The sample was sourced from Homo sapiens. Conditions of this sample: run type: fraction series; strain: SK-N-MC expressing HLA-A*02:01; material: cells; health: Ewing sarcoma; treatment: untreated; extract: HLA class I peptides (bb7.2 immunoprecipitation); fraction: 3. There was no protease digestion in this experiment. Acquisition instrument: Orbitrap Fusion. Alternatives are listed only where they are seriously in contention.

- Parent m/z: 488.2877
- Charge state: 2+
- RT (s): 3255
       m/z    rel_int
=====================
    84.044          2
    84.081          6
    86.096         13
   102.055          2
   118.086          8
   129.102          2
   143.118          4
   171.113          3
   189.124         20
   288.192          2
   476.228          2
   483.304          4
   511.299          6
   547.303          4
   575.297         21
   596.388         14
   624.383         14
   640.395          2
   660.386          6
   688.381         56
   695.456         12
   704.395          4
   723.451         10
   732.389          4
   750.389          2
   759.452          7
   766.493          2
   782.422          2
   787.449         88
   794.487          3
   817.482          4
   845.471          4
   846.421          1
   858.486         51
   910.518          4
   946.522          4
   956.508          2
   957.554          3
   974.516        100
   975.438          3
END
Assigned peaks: {"b7": 787.449, "b6": 688.381, "b8": 858.486, "b5": 575.297, "y2": 189.124, "b6-64": 624.383, "imm(L/I)": 86.096, "b7-64": 723.451, "y1": 118.086, "a7": 759.452, "a6": 660.386, "b5-64": 511.299, "a5": 547.303, "b8-64": 794.487, "y2-18": 171.113, "y3": 288.192, "b4": 476.228}
What it could be:
#1 RM(ox)TAVLVAV (99%)
Calculated mass: 974.5583 Da
Backbone bonds with an ion: 5 of 8
Neutral mass: 974.561 Da